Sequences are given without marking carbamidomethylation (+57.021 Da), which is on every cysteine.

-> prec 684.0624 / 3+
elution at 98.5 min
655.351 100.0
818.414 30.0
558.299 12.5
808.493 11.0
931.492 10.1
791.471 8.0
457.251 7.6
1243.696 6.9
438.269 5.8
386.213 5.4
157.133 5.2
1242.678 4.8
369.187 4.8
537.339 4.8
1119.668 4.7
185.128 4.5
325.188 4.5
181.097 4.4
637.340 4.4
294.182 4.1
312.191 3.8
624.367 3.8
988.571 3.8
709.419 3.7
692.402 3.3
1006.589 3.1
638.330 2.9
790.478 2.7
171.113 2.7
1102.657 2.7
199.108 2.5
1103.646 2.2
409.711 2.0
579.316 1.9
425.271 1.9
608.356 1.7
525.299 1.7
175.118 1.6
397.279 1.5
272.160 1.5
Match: ALSPLNLVPTLIYPTAPNR
Confidence: confident
Alternatives: none
Mods: none
Elemental formula: C95H156N24O26
Bond coverage: 12 of 18
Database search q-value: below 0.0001
From protein: Serine hydrolase domain-containing protein (SMACR_09108, A0A8S8ZE70)
Neutral mass: 2049.165 Da
Order taken from the database: A1-L2, P4-L7, P9-T10, P17-N18
Peaks accounted for: 157.133 [a2+] | 171.113 [internal PT-CO] | 175.118 [y1+] | 181.097 [internal PT-H2O] | 185.128 [b2+] | 199.108 [internal PT] | 272.160 [b3+] | 294.182 [internal PTL-H2O] | 312.191 [internal PTL] | 325.188 [internal PLN] | 369.187 [y3-NH3+] | 386.213 [y3+] | 409.711 [y7++] | 425.271 [internal PTLI] | 438.269 [internal PLNL] | 457.251 [y4+] | 537.339 [internal PLNLV] | 558.299 [y5+] | 579.316 [b6-NH3+] | 637.340 [y6-H2O+] | 638.330 [y6-NH3+] | 655.351 [y6+] | 692.402 [b7-NH3+] | 709.419 [b7+] | 790.478 [b8-H2O+] | 791.471 [b8-NH3+] | 808.493 [b8+] | 818.414 [y7+] | 931.492 [y8+] | 988.571 [b10-H2O+] | 1006.589 [b10+] | 1102.657 [b11-NH3+] | 1119.668 [b11+] | 1242.678 [y11+]

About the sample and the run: Taxonomy: Sordaria macrospora. Recorded for this sample: strain: R19027 (wild type); genotype: wild type; genome: PRJNA391581; material: mycelium; time: 7 days; medium: BMM liquid medium; method: trypsin digestion, pH 8. Protease: trypsin.